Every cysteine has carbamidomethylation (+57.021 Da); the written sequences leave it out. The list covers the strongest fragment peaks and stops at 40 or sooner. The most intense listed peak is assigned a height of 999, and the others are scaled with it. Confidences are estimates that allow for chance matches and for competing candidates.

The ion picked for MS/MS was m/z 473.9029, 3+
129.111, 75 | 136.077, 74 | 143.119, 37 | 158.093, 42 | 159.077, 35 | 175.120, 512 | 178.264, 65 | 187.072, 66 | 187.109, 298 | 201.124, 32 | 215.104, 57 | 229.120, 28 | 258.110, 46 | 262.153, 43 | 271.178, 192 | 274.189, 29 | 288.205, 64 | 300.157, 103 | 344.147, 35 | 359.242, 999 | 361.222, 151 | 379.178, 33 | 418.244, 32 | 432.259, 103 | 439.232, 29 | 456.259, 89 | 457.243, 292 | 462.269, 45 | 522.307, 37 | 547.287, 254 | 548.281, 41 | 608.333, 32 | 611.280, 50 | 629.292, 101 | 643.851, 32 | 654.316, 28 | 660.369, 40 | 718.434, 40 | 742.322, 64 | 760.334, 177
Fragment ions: 175.120 y1 +R; 262.153 y2 +S; 361.222 y3 +V; 432.259 y4 +A; 547.287 y5 +D; 660.369 y6 +I; 229.120 b2 +EV; 629.292 b5 +RDE; 760.334 b6 +M; 158.093 y1-NH3; 611.280 b5-H2O; 742.322 b6-H2O; 201.124 a2; 300.157 internal IDA
Suggested sequence: EVRDEMIDAVSR
Confidence: 99%
Not ruled out: none in contention
Modifications: none; Share of listed intensity explained: 38%; Bond coverage: 8 of 11; Protein: 1-deoxy-D-xylulose-5-phosphate synthase (dxs, Q2KBR2); Residues: 33-44; Organism: Rhizobium etli; Observed mass: 1418.687 Da

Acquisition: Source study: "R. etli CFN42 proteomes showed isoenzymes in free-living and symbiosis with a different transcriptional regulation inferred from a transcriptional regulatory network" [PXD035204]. The sample was sourced from Rhizobium etli CFN 42. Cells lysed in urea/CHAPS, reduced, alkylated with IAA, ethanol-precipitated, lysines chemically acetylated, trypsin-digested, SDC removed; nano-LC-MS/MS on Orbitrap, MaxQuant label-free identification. Conditions of this sample: strain: CFN42; material: bacteroids from root nodules; setting: symbiosis with Phaseolus vulgaris; time: 18 days post-inoculation. Enzyme: trypsin. Instrument and fragmentation method: LTQ, HCD.